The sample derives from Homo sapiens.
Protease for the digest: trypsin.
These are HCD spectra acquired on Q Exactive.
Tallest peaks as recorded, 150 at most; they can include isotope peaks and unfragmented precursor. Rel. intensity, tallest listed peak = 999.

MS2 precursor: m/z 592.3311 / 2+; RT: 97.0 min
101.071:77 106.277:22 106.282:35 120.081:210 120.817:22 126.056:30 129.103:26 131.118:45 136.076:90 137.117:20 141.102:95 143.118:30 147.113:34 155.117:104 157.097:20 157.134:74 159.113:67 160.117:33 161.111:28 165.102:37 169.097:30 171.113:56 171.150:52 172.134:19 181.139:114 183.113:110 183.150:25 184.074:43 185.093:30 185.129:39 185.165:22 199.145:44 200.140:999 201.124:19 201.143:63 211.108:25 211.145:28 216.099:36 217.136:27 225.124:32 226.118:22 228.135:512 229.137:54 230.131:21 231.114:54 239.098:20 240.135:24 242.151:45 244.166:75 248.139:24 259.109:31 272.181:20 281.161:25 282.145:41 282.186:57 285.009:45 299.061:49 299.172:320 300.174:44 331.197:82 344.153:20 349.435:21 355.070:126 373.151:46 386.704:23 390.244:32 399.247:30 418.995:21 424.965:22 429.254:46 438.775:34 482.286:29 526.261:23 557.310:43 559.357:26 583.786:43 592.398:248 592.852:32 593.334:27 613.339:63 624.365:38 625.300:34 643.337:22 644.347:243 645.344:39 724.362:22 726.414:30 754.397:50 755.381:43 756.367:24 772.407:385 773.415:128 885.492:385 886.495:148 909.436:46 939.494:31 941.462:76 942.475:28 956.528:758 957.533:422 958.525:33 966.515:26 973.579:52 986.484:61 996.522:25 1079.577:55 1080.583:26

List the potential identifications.
1) NIAIQSQFTR[Label:13C(6)]	0.99

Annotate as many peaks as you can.
Q immonium at 101.071 | F immonium at 120.081 | internal IA-CO at 157.134 | y1 at 181.139 | internal IA at 185.129 | a2 at 200.140 | a2 iso1 at 201.143 | b2-NH3 at 211.108 | internal QS at 216.099 | b2 at 228.135 | b2 iso1 at 229.137 | internal IQ at 242.151 | b3-H2O at 281.161 | b3-NH3 at 282.145 | y2 at 282.186 | b3 at 299.172 | b3 iso1 at 300.174 | y6^2 at 386.704 | y3 at 429.254 | y4 at 557.310 | y5 at 644.347 | y5 iso1 at 645.344 | y6-H2O at 754.397 | y6-NH3 at 755.381 | y6 at 772.407 | y6 iso1 at 773.415 | y7 at 885.492 | y7 iso1 at 886.495 | y8-NH3 at 939.494 | y8 at 956.528 | y8 iso1 at 957.533 | b9-NH3 at 986.484

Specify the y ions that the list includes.
y1, y2, y3, y4, y5, y6, y7 and y8.

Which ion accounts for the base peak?
The peak at m/z 200.140 is the ion a2, which here means the first 2 residues (NI), charge 1+, minus CO.

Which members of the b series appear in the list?
b2 and b3.